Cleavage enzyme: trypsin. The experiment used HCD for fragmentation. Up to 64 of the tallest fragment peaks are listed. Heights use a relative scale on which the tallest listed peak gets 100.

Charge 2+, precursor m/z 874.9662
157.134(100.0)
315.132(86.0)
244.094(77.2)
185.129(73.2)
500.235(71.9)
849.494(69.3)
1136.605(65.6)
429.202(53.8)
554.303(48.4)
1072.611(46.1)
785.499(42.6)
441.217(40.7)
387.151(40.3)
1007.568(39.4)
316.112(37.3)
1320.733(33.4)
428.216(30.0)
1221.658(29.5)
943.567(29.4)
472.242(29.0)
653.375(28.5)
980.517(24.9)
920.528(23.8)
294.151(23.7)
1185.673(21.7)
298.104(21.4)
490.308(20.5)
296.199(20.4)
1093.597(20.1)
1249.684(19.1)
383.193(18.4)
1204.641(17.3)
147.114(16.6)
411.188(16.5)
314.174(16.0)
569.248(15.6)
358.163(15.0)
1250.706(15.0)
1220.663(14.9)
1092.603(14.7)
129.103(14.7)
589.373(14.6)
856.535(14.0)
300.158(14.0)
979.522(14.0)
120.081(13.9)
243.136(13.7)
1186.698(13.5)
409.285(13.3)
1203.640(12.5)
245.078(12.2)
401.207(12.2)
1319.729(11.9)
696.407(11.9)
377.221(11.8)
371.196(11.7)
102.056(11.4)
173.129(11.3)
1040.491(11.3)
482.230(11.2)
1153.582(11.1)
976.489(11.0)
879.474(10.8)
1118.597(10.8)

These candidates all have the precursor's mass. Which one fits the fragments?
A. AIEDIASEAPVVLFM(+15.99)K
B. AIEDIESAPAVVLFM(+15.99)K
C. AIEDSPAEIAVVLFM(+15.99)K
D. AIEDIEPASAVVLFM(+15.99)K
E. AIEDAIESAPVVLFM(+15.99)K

Option E. The counts of b and y ions that match are 12 for A, 10 for B, 9 for C, 9 for D and 15 for E.

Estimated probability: 99%
Peak annotations: 102.06 = Imm-E, 120.08 = Imm-F, 129.10 = y1-H2O, 147.11 = y1, 157.13 = a2, 185.13 = b2, 243.14 = internal IE, 245.08 = internal ED, 294.15 = y2, 296.20 = internal PVV, 300.16 = internal DAI, 314.17 = b3, 358.16 = internal IED, 377.22 = y3-CH4SO, 401.21 = a4, 409.29 = internal PVVL, 411.19 = b4-H2O, 429.20 = b4, 441.22 = y3, 472.24 = a5, 482.23 = b5-H2O, 490.31 = y4-CH4SO, 500.24 = b5, 554.30 = y4, 589.37 = y5-CH4SO, 653.38 = y5, 785.50 = y7-CH4SO, 849.49 = y7, 856.54 = y8-CH4SO, 920.53 = y8, 943.57 = y9-CH4SO, 1007.57 = y9, 1072.61 = y10-CH4SO, 1118.60 = y10-H2O, 1136.61 = y10, 1249.68 = y11, 1320.73 = y12
Probable second peptide in the scan: NEALVQLTFQVDEIK (2+, m/z 873.97): 244.09 = b2, 315.13 = b3, 428.22 = b4, 1092.60 = y9, 1220.66 = y10, 1319.73 = y11